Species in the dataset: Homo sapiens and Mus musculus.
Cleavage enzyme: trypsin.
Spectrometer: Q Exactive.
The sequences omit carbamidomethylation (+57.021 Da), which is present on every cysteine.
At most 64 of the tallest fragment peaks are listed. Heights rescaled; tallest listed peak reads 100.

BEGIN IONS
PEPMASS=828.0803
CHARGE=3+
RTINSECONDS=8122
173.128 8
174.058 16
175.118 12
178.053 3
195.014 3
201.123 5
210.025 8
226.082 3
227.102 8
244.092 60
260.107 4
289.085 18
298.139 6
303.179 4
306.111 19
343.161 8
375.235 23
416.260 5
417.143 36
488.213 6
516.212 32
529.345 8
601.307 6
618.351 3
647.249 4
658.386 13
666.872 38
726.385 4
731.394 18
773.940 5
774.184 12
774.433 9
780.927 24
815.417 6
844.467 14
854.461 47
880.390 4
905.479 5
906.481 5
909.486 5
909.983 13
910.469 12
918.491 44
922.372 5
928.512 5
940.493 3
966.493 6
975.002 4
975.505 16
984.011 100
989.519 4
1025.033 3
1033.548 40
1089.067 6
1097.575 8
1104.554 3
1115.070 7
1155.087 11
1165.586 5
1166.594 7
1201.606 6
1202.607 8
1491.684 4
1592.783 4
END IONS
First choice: [Acetyl]-MDQVMQFVEPSRQFVKDSIR [0.99]
PTMs: acetylation on the N-terminus; Share of listed intensity explained: 74%; Bond coverage: 12 of 19; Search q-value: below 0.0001; Observed mass: 2481.219 Da
Marked peaks: {"173.128": "int(SI-CO)", "174.058": "b1", "175.118": "y1", "201.123": "int(SI)", "227.102": "int(EP)", "244.092": "int(DQ)", "260.107": "int(MQ)", "289.085": "b2", "343.161": "int(DQV)", "375.235": "y3", "417.143": "b3", "488.213": "a4", "516.212": "b4", "618.351": "y5", "647.249": "b5", "666.872": "y11^2", "731.394": "y12^2", "780.927": "y13^2", "854.461": "y14^2", "909.486": "y15-H2O^2", "909.983": "y15-NH3^2", "918.491": "y15^2", "922.372": "b7", "975.002": "y16-H2O^2", "975.505": "y16-NH3^2", "984.011": "y16^2", "1025.033": "y17-NH3^2", "1033.548": "y17^2", "1089.067": "y18-NH3^2", "1097.575": "y18^2", "1155.087": "y19^2"}